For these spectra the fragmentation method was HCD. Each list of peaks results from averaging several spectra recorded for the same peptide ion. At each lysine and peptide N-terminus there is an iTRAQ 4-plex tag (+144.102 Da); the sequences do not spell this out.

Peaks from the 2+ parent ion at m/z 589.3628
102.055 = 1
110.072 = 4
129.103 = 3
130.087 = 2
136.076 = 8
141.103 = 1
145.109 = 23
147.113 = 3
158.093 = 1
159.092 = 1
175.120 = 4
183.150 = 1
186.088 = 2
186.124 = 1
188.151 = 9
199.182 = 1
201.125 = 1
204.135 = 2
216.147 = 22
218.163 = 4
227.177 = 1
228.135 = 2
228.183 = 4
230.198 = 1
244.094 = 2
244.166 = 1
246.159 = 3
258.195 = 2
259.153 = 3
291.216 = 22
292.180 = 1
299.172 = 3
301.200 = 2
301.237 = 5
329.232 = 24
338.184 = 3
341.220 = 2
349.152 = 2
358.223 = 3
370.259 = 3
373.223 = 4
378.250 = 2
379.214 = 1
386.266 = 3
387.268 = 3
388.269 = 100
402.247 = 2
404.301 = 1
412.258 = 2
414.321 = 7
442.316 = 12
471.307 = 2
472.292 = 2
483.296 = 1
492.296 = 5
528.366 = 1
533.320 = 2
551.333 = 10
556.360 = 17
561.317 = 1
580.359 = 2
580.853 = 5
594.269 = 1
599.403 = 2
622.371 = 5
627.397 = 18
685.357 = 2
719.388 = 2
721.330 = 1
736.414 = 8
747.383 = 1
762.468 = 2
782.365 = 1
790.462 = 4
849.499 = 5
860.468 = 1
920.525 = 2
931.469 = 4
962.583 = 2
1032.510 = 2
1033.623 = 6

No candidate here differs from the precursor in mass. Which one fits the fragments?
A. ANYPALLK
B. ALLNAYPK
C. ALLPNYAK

B = ALLNAYPK.

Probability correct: 0.99
Ions assigned:
388.269 → y2
329.232 → b2
145.109 → whole tag
216.147 → b1
291.216 → y1
627.397 → b5
556.360 → b4
442.316 → b3
551.333 → y3
188.151 → a1
736.414 → y5
136.076 → immonium Y
414.321 → a3
622.371 → y4
849.499 → y6
301.237 → a2
580.853 → parent-NH3^2
790.462 → b6
370.259 → y2-H2O
299.172 → internal-LNA
962.583 → y7
186.088 → internal-NA
762.468 → a6
228.135 → internal-LN
412.258 → internal-LLNA
580.359 → parent-H2O^2
533.320 → y3-H2O
599.403 → a5
349.152 → internal-NAY
341.220 → internal-LLN
719.388 → y5-NH3
528.366 → a4
158.093 → internal-NA-CO
227.177 → internal-LL
199.182 → internal-LL-CO